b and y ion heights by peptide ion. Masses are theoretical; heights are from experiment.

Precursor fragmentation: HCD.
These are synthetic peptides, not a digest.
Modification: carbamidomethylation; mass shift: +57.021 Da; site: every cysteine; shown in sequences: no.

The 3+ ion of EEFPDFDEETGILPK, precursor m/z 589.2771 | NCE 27
147.113 31 y_1
244.166 100 y_2
259.092 77 b_2
357.250 25 y_3
379.226 25 y_7^2
406.161 22 b_3
527.355 13 y_5
618.241 12 b_5
628.403 10 y_6
680.835 53 y_12^2
754.369 21 y_13^2
757.445 20 y_7
765.309 11 b_6
880.336 11 b_7
886.488 10 y_8
1001.515 9 y_9

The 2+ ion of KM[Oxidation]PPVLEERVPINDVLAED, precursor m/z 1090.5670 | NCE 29
263.087 2 y_2
276.138 18 b_2
334.124 2 y_3
447.209 2 y_4
546.277 1 y_5
569.312 2 b_5
682.396 1 b_6
760.419 1 b_13^2
811.438 2 b_7
817.932 8 b_14^2
867.466 9 b_15^2
904.475 1 y_16^2
924.008 13 b_16^2
953.002 100 y_17^2
959.527 11 b_17^2
985.484 5 y_9
1024.048 9 b_18^2
1026.520 3 y_18^2
1084.552 1 y_10
1195.650 3 b_10
1240.653 1 y_11
1369.696 3 y_12
1498.738 1 y_13

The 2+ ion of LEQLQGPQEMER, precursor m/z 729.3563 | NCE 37
175.119 25 y_1
243.134 26 b_2
304.162 5 y_2
371.193 37 b_3
395.182 3 y_6^2
435.202 14 y_3
484.277 5 b_4
564.245 8 y_4
692.303 3 y_5
789.356 29 y_6
846.377 100 y_7
974.436 41 y_8
1087.520 29 y_9
1215.579 9 y_10
1344.621 2 y_11

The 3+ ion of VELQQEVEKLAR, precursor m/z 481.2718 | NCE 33
175.119 14 y_1
229.118 74 b_2
244.171 2 y_4^2
246.156 15 y_2
308.692 1 y_5^2
342.202 4 b_3
358.227 5 y_6^2
359.240 19 y_3
422.748 5 y_7^2
470.261 1 b_4
486.777 23 y_8^2
487.335 23 y_4
542.288 100 b_9^2
550.807 26 y_9^2
598.830 4 b_10^2
607.349 77 y_10^2
616.378 37 y_5
671.870 36 y_11^2
715.446 34 y_6
727.362 2 b_6
844.489 39 y_7
972.547 61 y_8
1083.568 5 b_9
1100.606 7 y_9

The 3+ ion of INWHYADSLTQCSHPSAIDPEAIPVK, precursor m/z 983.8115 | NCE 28
147.113 20 y_1
228.134 42 b_2
343.234 100 y_3
527.355 8 y_5
551.273 21 b_4
714.336 19 b_5
753.451 35 y_7
785.373 9 b_6
900.400 10 b_7
1041.479 12 b_18^2
1098.992 17 b_19^2
1100.516 11 b_9
1118.549 13 y_21^2
1200.081 14 y_22^2
1201.564 11 b_10
1236.683 27 y_12
1247.558 13 b_22^2
1268.610 10 y_23^2
1304.100 11 b_23^2

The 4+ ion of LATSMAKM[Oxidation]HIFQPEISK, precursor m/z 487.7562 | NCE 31
147.113 20 y_1
185.128 31 b_2
234.145 35 y_2
286.176 1 b_3
287.166 20 y_5^2
347.229 25 y_3
459.234 5 b_12^3
476.271 6 y_4
494.241 20 b_9^2
525.939 6 y_13^3
549.801 1 y_9^2
550.783 4 b_10^2
554.950 16 y_14^3
573.324 100 y_5
588.632 44 y_15^3
601.304 2 b_16^3
612.311 47 y_16^3
623.318 9 y_10^2
624.317 2 b_11^2
687.366 11 y_11^2
688.347 12 b_12^2
701.383 11 y_6
722.884 20 y_12^2
788.405 23 y_13^2
801.394 7 b_14^2
831.921 30 y_14^2
848.451 62 y_7
961.535 8 y_8
987.475 3 b_9
1098.594 6 y_9

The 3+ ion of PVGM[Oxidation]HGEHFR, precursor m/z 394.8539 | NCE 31
175.119 100 y_1
197.128 8 b_2
269.626 6 b_5^2
322.187 44 y_2
391.688 85 y_6^2
401.185 5 b_4
459.246 36 y_3
493.717 24 y_8^2
543.251 24 y_9^2
588.289 22 y_4
645.310 88 y_5
782.369 36 y_6

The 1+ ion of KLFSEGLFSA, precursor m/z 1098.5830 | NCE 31
389.255 29 b_3
476.287 23 b_4
605.329 53 b_5
662.351 28 b_6
775.435 100 b_7
922.503 98 b_8
1009.535 47 b_9

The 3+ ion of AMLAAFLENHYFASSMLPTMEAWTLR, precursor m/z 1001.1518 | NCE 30
175.119 8 y_1
203.085 15 b_2
288.203 3 y_2
316.169 14 b_3
387.206 9 b_4
388.208 1 y_6^2
389.251 6 y_3
458.243 7 b_5
552.779 12 y_9^2
575.330 7 y_4
605.312 6 b_6
609.321 2 y_10^2
631.305 3 b_11^2
646.367 13 y_5
674.841 1 y_11^2
704.840 7 b_12^2
718.396 1 b_7
740.358 7 b_13^2
775.410 11 y_6
783.874 1 b_14^2
847.438 1 b_8
906.450 12 y_7
1007.498 14 y_8
1098.540 4 b_10
1104.551 100 y_9
1178.544 1 b_21^2
1217.635 10 y_10
1261.603 6 b_11
1348.675 4 y_11
1408.672 3 b_12
1435.707 1 y_12
1479.709 3 b_13
1653.773 1 b_15

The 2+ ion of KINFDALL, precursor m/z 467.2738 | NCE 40
132.102 100 y_1
242.186 5 b_2
245.186 12 y_2
309.666 2 b_5^2
345.184 2 b_6^2
356.229 13 b_3
503.298 18 b_4
618.325 28 b_5
689.362 25 b_6
802.446 3 b_7

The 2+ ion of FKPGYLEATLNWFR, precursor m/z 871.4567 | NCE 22
175.119 6 y_1
276.171 26 b_2
322.187 2 y_2
622.310 4 y_4
706.392 2 b_6
733.875 100 y_12^2
735.394 2 y_5
797.922 3 y_13^2
836.441 5 y_6
906.472 2 b_8
907.478 7 y_7
1036.521 6 y_8
1120.604 2 b_10
1149.605 6 y_9
1369.690 3 y_11
1466.743 33 y_12

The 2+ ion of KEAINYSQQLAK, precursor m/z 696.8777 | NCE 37
147.113 89 y_1
218.150 100 y_2
258.145 56 b_2
329.182 56 b_3
331.234 58 y_3
360.190 6 b_6^2
403.706 8 b_7^2
442.266 80 b_4
459.293 44 y_4
467.735 4 b_8^2
476.248 2 y_8^2
531.764 7 b_9^2
556.309 28 b_5
587.351 27 y_5
674.383 77 y_6
719.372 36 b_6
806.404 30 b_7
837.446 47 y_7
934.463 54 b_8
951.489 80 y_8
1062.521 26 b_9
1064.573 21 y_9
1135.611 34 y_10
1175.605 1 b_10
1246.643 6 b_11
1264.653 17 y_11

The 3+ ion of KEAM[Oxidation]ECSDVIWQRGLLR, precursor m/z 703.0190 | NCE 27
175.119 30 y_1
258.145 12 b_2
288.203 5 y_2
329.182 10 b_3
458.309 7 y_4
464.777 8 y_7^2
521.319 6 y_8^2
570.854 100 y_9^2
605.260 5 b_5
628.367 6 y_10^2
671.883 12 y_11^2
751.898 49 y_12^2
816.420 41 y_13^2
889.937 16 y_14^2
910.427 5 b_15^2
925.456 86 y_15^2
966.969 11 b_16^2
989.977 68 y_16^2
1066.418 5 b_9